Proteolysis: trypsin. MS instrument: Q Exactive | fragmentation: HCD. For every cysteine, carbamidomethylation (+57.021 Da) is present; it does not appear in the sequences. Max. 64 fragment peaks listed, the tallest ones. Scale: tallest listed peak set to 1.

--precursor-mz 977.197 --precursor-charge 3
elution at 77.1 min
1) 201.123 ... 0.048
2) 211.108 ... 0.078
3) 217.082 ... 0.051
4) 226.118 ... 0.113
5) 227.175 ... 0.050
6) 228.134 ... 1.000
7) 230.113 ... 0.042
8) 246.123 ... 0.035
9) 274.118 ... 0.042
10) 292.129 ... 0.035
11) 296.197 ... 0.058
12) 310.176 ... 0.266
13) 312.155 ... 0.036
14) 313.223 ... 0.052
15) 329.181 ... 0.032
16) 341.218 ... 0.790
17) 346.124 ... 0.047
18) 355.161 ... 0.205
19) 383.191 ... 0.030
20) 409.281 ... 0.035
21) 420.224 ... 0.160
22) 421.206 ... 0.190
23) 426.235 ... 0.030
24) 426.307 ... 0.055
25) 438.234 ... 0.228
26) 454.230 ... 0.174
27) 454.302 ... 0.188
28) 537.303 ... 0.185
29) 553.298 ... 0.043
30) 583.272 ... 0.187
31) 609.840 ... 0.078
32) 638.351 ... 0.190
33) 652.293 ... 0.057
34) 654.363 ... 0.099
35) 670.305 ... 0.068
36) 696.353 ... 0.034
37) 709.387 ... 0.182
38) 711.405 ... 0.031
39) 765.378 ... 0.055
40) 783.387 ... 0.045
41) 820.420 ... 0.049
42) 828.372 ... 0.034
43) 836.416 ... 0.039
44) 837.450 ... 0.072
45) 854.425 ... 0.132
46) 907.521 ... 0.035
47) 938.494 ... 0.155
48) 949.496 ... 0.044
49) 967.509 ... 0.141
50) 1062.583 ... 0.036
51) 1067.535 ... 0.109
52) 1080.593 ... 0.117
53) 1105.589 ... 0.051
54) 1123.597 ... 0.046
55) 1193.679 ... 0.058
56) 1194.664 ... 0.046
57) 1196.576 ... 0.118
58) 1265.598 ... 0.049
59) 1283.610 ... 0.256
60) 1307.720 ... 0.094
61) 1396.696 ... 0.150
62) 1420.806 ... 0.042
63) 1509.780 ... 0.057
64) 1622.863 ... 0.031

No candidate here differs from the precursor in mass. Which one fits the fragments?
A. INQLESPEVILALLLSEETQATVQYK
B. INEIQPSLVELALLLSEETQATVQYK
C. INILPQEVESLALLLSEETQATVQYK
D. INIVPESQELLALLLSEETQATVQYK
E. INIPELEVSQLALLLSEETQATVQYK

Best fit: C

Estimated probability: 99%
Peak annotations: 201.123 -> internal-SL, 211.108 -> b2-NH3, 217.082 -> internal-ES, 226.118 -> internal-PQ, 227.175 -> internal-IL, 228.134 -> b2, 230.113 -> internal-TQ, 292.129 -> internal-QY, 310.176 -> y2, 313.223 -> a3, 329.181 -> internal-TVQ, 341.218 -> b3, 346.124 -> internal-SEE, 355.161 -> internal-PQE, 420.224 -> y3-H2O, 421.206 -> y3-NH3, 426.307 -> a4, 438.234 -> y3, 454.230 -> internal-PQEV, 454.302 -> b4, 537.303 -> y4, 583.272 -> internal-PQEVE, 638.351 -> y5, 670.305 -> internal-PQEVES, 709.387 -> y6, 820.420 -> y7-NH3, 837.450 -> y7, 907.521 -> b8, 938.494 -> y8, 1067.535 -> y9, 1105.589 -> b10-H2O, 1123.597 -> b10, 1196.576 -> y10, 1265.598 -> y11-H2O, 1283.610 -> y11, 1307.720 -> b12, 1396.696 -> y12, 1420.806 -> b13, 1509.780 -> y13, 1622.863 -> y14